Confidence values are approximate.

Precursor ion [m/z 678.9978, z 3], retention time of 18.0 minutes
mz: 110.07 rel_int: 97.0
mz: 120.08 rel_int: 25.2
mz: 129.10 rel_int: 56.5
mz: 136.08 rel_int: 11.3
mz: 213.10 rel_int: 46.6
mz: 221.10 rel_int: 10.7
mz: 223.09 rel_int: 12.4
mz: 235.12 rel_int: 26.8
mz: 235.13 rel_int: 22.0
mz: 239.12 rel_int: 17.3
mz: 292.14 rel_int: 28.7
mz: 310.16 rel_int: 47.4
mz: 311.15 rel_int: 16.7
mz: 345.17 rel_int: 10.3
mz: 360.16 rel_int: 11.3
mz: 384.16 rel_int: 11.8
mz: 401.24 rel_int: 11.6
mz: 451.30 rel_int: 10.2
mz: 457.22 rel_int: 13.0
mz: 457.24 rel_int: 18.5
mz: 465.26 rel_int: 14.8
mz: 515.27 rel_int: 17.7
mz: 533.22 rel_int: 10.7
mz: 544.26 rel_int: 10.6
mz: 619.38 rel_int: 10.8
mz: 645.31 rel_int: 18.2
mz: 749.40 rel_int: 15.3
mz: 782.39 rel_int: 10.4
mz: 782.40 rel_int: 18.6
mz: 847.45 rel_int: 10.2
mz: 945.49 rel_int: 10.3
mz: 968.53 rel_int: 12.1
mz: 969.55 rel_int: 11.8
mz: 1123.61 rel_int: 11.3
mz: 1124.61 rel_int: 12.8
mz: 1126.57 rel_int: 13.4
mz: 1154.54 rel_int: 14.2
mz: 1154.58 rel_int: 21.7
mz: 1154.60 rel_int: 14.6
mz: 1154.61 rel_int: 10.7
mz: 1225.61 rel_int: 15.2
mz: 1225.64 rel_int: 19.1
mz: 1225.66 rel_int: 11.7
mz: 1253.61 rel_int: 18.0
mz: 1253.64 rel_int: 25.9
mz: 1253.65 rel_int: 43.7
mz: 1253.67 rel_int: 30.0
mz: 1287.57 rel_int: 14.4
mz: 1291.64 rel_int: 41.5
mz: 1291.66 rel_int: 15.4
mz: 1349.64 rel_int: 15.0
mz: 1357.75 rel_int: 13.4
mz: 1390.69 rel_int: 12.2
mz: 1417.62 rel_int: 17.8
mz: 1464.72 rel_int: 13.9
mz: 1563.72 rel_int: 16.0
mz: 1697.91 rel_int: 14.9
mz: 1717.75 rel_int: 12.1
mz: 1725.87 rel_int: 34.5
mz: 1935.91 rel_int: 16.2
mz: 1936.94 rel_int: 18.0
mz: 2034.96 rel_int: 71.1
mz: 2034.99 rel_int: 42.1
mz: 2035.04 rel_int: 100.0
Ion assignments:
213.10  y2
310.16  y3
544.26  y5
645.31  y6
782.39  y7
1349.64  y12
1935.91  y17
1124.61  b10
1253.64  b11
1390.69  b12
1725.87  b15
292.14  y3-H2O
1225.66  a11
2034.99  precursor
110.07  imm(H)
120.08  imm(F)
136.08  imm(Y)
1936.94  y17 13C
Best match: VPYGRIYFAGEHTAYPHG (probable)
Modifications: none | Elemental formula: C96H131N25O25 | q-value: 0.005 | Protein: L-amino-acid oxidase (IL4I1, Q96RQ9) | Protein positions: 471-488 | Species: Homo sapiens | Measured neutral mass: 2033.972 Da | Stretches of unproven order: P2-I6, Y7-G10, A14-Y15, H17-G18

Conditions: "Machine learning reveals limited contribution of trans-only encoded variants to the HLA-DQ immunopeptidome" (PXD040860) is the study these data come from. The biological material was derived from Homo sapiens. Conditions of this sample: run type: fraction series; strain: IHW09100; material: HLA-homozygous B lymphoblastoid cells; medium: RPMI with 15% fetal bovine serum and sodium pyruvate; extract: HLA-DQ-bound peptides (SPVL3 antibody affinity eluate); fraction: RP-HPLC fraction 20. Protease treatment was omitted before the peptides were measured. Tandem mass spectra were obtained on TripleTOF 5600.